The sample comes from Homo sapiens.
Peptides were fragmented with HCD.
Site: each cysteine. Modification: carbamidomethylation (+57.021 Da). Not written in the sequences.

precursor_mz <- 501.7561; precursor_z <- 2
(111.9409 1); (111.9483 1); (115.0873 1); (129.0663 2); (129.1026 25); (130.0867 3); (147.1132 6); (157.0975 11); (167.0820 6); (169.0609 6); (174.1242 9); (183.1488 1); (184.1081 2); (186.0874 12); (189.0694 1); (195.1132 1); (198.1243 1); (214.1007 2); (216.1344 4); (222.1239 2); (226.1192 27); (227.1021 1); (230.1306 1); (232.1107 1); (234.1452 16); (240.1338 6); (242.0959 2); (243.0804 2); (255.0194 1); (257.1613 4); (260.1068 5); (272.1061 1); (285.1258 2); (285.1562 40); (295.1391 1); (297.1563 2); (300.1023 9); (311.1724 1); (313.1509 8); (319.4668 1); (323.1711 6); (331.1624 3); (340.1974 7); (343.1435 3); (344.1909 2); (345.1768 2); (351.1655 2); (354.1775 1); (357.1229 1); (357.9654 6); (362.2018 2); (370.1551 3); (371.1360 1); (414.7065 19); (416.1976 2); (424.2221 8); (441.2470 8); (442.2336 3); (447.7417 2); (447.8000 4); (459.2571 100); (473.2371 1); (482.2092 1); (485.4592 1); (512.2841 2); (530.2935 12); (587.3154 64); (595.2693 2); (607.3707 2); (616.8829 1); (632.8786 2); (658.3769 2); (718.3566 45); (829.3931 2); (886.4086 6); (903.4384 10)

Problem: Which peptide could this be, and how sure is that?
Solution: VGQMGAPQSK [secure]

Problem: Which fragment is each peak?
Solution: int(GA) 129.0663 | a2+ 129.1026 | y1-NH3+ 130.0867 | y1+ 147.1132 | b2+ 157.0975 | int(GQ) 186.0874 | int(MG) 189.0694 | int(PQ-CO) 198.1243 | y2-H2O+ 216.1344 | int(PQ) 226.1192 | int(QM-CO) 232.1107 | y2+ 234.1452 | a3+ 257.1613 | int(QM) 260.1068 | b3+ 285.1562 | int(PQS-H2O) 295.1391 | int(APQ) 297.1563 | int(PQS) 313.1509 | y3-H2O+ 344.1909 | y3-NH3+ 345.1768 | y7-NH3++ 351.1655 | int(GAPQ) 354.1775 | y3+ 362.2018 | y8-H2O++ 414.7065 | b4+ 416.1976 | y4-H2O+ 441.2470 | y4-NH3+ 442.2336 | y4+ 459.2571 | y5-H2O+ 512.2841 | y5+ 530.2935 | y6+ 587.3154 | y7+ 718.3566 | y8-NH3+ 829.3931 | y9-NH3+ 886.4086 | y9+ 903.4384

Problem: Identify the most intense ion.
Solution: mz=459.2571; ion=y4+; description=the last 4 residues (PQSK), charge 1+